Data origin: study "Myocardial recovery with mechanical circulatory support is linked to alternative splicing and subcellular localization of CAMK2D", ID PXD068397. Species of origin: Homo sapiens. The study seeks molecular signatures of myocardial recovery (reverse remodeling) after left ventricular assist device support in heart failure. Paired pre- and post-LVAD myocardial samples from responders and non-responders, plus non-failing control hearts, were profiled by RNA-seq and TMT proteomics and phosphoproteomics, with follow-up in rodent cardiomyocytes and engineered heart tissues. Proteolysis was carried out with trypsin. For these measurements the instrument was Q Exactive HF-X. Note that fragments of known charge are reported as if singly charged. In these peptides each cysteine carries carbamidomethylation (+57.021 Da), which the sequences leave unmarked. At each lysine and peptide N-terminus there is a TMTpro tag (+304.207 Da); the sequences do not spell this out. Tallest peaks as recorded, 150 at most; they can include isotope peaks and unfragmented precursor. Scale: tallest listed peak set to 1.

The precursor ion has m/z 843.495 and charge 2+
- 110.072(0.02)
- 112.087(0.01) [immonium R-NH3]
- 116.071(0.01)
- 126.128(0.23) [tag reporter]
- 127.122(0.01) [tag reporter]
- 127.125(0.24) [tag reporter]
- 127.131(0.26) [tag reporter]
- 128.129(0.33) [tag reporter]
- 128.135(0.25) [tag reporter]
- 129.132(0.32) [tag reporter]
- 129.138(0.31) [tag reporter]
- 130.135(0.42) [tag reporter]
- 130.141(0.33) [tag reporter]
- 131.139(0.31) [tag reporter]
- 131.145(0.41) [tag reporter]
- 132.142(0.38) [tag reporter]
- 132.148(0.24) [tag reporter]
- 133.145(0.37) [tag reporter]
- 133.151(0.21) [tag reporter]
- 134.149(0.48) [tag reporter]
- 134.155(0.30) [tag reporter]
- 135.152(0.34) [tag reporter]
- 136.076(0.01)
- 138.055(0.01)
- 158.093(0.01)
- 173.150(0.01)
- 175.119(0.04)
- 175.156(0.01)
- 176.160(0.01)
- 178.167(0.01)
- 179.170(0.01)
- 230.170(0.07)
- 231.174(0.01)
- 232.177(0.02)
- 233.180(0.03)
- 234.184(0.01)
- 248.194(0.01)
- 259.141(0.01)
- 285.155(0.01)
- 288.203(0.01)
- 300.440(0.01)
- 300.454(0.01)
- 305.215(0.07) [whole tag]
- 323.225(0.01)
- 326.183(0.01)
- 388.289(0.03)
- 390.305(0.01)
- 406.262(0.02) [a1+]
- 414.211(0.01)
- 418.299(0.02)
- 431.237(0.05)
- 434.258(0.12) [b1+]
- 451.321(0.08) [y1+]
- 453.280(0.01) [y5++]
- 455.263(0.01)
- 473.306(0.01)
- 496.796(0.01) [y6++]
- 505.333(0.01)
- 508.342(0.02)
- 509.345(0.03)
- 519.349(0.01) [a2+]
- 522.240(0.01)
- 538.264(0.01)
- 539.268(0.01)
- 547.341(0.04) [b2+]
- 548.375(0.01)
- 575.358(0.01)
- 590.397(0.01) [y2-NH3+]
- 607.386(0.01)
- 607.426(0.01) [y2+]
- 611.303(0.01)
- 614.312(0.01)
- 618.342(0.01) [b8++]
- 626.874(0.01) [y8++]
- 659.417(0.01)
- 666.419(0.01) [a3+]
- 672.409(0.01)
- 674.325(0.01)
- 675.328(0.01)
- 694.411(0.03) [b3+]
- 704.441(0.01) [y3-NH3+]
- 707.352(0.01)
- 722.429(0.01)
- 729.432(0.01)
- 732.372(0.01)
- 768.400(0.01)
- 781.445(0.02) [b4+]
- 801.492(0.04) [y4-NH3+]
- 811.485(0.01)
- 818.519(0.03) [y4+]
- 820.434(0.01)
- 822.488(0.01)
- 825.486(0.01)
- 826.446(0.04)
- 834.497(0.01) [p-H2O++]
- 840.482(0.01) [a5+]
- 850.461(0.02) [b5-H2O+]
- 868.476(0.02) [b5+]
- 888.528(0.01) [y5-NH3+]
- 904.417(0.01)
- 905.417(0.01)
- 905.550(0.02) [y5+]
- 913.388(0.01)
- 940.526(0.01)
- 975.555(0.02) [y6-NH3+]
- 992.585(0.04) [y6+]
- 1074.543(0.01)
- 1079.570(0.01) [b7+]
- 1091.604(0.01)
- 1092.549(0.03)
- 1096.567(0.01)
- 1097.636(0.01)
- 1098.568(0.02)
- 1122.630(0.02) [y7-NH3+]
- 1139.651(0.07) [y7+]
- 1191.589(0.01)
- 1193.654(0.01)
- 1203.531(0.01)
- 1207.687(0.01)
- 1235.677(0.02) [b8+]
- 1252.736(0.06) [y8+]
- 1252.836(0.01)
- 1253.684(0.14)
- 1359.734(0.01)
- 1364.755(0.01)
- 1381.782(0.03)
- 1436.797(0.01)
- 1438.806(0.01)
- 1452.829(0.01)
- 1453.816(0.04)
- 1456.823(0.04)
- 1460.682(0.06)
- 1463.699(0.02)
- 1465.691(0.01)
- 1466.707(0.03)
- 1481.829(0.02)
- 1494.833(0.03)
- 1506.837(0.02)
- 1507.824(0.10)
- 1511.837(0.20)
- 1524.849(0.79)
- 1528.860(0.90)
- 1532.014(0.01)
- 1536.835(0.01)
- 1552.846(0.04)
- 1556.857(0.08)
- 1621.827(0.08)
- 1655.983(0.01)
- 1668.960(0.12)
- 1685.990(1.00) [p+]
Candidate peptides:
- EIFSSPNRK	0.90
Modifications: only the fixed ones; Formula: C63[13C]14H126N16[15N]4O21; Calculated mass: 1684.9757 Da; Share of listed intensity explained: 68%; Cleavages seen: 7 of 8; From protein: Myomesin-3 (MYOM3, Q5VTT5); Position in protein: 1045-1053; Measured neutral mass: 1684.975 Da; Order taken from the database: P6-N7